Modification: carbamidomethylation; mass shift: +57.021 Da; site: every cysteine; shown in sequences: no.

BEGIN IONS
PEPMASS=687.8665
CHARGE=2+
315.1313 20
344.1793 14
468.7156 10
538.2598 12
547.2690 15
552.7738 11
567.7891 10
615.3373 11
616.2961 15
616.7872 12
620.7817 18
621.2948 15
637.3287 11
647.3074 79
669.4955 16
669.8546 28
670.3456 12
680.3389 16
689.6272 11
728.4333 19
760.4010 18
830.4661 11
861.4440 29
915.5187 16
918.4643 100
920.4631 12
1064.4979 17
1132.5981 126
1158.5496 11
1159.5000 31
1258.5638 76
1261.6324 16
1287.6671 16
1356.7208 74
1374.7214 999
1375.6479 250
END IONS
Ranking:
1. LEK(+86.04)GTITQNER - strong
Modifications: hydroxyisobutyrylation on K3; Chemical formula: C57H99N17O22; Calculated mass: 1373.7151 Da; Error: +2.5 ppm; Explained intensity: 65%; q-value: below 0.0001; Stretches of unproven order: T7-R11
Labelled peaks: b5 = 615.3373; y5 = 647.3074; b6 = 728.4333; y6 = 760.4010; y7 = 861.4440; y8 = 918.4643; y9 = 1132.5981; y10 = 1261.6324; prec = 1374.7214

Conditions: Sample from Mus musculus. Experimental condition: material: kidney. The enzyme used for digestion was trypsin. Data were collected on timsTOF Pro. Peaks come from MaxQuant's processed lists, in which most multiply charged fragments are given as 1+.